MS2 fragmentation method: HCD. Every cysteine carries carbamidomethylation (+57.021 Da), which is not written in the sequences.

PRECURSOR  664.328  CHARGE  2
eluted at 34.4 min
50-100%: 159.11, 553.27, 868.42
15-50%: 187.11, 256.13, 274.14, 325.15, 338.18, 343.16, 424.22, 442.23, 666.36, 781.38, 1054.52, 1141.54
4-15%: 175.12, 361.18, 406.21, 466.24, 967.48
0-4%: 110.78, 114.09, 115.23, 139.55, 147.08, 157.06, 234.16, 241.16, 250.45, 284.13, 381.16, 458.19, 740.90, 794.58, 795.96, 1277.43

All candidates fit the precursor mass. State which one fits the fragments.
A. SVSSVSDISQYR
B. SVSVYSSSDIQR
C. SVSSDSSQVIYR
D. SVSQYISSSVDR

SVSSVSDISQYR, listed as A.

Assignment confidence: secure, 99%
Peak identities:
ion	m/z
a2	159.11
y1	175.12
b2	187.11
b3-H2O	256.13
b3	274.14
y2	338.18
b4-H2O	343.16
b4	361.18
b5-H2O	442.23
y3	466.24
y4	553.27
y5	666.36
y6	781.38
y7	868.42
y8	967.48
y9	1054.52
y10	1141.54